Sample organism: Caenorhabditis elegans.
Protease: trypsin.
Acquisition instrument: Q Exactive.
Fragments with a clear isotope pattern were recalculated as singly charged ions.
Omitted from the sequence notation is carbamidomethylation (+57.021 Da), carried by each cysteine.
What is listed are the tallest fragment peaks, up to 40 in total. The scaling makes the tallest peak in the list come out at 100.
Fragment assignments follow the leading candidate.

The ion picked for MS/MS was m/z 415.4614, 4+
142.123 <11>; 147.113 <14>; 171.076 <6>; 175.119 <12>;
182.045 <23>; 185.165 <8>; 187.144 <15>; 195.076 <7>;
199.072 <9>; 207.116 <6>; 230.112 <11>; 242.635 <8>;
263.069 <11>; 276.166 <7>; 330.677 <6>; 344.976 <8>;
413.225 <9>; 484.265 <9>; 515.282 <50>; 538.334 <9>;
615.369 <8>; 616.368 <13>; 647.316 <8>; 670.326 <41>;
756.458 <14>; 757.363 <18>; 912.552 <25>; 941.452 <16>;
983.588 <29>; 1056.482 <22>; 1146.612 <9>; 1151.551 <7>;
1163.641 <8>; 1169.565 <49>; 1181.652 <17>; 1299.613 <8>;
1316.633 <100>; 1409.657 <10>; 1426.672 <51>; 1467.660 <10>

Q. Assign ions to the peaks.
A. 175.119 y1, 187.144 a2, 207.116 y3²⁺, 230.112 int. TQ, 242.635 y4²⁺, 276.166 y2, 413.225 y3, 484.265 y4, 670.326 y6, 941.452 y8, 1056.482 y9, 1151.551 y10-H2O, 1169.565 y10, 1299.613 y11-NH3, 1316.633 y11, 1426.672 y12-H2O

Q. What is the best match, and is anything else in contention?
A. LTQFLDRN[+0.9840]GEAHTR
How sure: very high, 98%

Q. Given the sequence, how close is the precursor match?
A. The calculated m/z equals 415.4616; accordingly, the error equals -0.4 ppm.

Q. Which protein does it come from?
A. Calcium/calmodulin-dependent protein kinase type II (unc-43, O62305), residues 672 to 685.